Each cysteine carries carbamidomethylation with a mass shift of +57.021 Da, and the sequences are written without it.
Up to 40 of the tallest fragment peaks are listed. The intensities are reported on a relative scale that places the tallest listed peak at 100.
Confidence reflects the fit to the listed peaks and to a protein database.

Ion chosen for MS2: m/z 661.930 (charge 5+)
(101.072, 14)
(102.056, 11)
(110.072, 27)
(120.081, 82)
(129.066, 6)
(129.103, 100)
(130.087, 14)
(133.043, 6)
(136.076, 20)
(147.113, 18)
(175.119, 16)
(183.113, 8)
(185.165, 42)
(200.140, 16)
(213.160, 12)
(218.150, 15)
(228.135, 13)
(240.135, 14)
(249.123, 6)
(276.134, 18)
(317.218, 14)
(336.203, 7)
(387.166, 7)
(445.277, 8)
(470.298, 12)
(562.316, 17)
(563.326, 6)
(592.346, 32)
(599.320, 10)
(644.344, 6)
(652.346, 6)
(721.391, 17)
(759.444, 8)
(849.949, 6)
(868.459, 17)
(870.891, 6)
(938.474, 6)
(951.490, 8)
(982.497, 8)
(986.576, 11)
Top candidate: IVKEPTSHDNKDICKSDAGNLNFEFQVAK picked at isotope +1
Probability: 30%
Could also be: IVKEPTSHDNKDICKSDAGN[Deamidated]LNFEFQVAK [30%]; IVKEPTSHDN[Deamidated]KDICKSDAGNLNFEFQVAK [25%]
From protein: E3 SUMO-protein ligase RanBP2 (RANBP2, P49792)
Taxon: Homo sapiens
Fragment assignments (best match):
* 147.11 = y1
* 218.15 = y2
* 317.22 = y3
* 445.28 = y4
* 592.35 = y5
* 721.39 = y6
* 868.46 = y7
* 982.50 = y8
* 213.16 = b2
* 470.30 = b4
* 129.10 = y1-H2O
* 130.09 = y1-NH3
* 200.14 = y2-H2O
* 185.17 = a2
* 129.07 = internal-AG
* 228.14 = internal-NL
* 276.13 = internal-FQ
* 101.07 = immonium Q
* 102.06 = immonium E
* 110.07 = immonium H
* 120.08 = immonium F
* 133.04 = immonium C(cam)

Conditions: Derived from Homo sapiens. Recorded for this sample: material: peripheral blood mononuclear cells; treatment: inflammatory stimulation plus dexamethasone; extract: nuclear proteins; method: Q Exactive LC-MS/MS. Digestion enzyme: trypsin. MS2 fragmentation method: HCD.